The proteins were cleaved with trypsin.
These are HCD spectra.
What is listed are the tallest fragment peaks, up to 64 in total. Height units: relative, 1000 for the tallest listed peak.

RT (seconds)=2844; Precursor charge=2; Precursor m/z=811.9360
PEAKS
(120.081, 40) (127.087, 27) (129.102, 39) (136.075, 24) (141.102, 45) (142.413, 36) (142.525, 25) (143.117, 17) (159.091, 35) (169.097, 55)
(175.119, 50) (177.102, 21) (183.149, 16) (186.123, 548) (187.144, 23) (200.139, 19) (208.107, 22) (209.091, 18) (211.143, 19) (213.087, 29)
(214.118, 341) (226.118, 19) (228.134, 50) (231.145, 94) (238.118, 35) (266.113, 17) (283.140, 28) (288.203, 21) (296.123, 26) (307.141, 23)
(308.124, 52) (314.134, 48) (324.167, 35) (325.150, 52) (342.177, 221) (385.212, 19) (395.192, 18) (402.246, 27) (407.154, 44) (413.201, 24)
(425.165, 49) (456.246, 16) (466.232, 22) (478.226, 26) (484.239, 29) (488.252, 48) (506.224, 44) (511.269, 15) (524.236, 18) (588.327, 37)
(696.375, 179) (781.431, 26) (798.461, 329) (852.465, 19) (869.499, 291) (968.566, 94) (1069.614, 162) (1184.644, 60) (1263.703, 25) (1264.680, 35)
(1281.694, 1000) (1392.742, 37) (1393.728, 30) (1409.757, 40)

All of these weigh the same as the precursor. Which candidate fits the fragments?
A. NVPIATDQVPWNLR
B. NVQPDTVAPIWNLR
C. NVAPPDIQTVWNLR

Which one? B, NVQPDTVAPIWNLR. b and y ions with a match: 6 for A, 13 for B and 6 for C.

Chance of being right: 99%
Marked peaks: 1281.69 is y11, 186.12 is a2, 214.12 is b2, 798.46 is y6, 869.50 is y7, 342.18 is b3, 696.38 is y12-H2O²⁺, 1069.61 is y9, 968.57 is y8, 1184.64 is y10, 169.10 is int AP, 325.15 is b3-NH3, 175.12 is y1, 228.13 is int VQ, 314.13 is int PDT, 141.10 is int AP-CO, 1409.76 is y12, 588.33 is y4, 324.17 is b3-H2O, 159.09 is immonium W, 484.24 is int PDTVA, 213.09 is int PD, 402.25 is y3, 296.12 is int PDT-H2O, 781.43 is y6-NH3, 413.20 is int PDTV, 288.20 is y2, 226.12 is int QP, 200.14 is int VQ-CO, 852.47 is y7-NH3, 211.14 is int PI, 183.15 is int PI-CO, 511.27 is int PIWN